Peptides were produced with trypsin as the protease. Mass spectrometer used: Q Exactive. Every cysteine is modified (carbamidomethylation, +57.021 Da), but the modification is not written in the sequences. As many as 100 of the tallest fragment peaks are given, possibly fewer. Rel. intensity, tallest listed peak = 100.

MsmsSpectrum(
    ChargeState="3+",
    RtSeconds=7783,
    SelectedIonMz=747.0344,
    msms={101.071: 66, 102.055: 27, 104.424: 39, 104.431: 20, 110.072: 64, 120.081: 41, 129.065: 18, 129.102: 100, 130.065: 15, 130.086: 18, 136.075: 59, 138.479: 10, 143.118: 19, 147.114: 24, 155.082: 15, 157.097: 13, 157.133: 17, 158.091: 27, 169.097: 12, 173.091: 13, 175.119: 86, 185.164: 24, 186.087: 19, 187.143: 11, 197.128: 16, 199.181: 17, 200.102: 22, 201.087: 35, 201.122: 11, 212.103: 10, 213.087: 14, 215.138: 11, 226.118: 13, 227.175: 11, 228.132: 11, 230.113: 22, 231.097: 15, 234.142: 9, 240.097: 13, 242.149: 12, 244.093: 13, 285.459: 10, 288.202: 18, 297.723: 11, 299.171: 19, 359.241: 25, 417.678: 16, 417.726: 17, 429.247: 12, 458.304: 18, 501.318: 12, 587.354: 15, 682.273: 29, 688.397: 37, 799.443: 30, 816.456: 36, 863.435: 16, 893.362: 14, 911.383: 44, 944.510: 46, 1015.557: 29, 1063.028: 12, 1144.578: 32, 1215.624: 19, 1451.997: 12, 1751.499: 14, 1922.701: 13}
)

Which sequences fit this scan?
EHDGATATQLAEAQQTEVALR
Assignment confidence: confident, 99%

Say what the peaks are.
101.071 [Q immonium], 102.055 [a1], 110.072 [H immonium], 158.091 [y1-NH3], 175.119 [y1], 212.103 [int. GAT-H2O], 230.113 [int. GAT], 244.093 [int. DGA], 288.202 [y2], 359.241 [y3], 458.304 [y4], 587.354 [y5], 682.273 [b7], 688.397 [y6], 799.443 [y7-NH3], 816.456 [y7], 893.362 [b9-H2O], 911.383 [b9], 944.510 [y8], 1015.557 [y9], 1144.578 [y10], 1215.624 [y11]

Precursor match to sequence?
m/z calculated: 747.0365. Resulting error: -2.8 ppm.

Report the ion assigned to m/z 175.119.
The peak at m/z 175.119 comes from y1, that is, the last residue (R), charge 1+.

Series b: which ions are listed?
b7 and b9.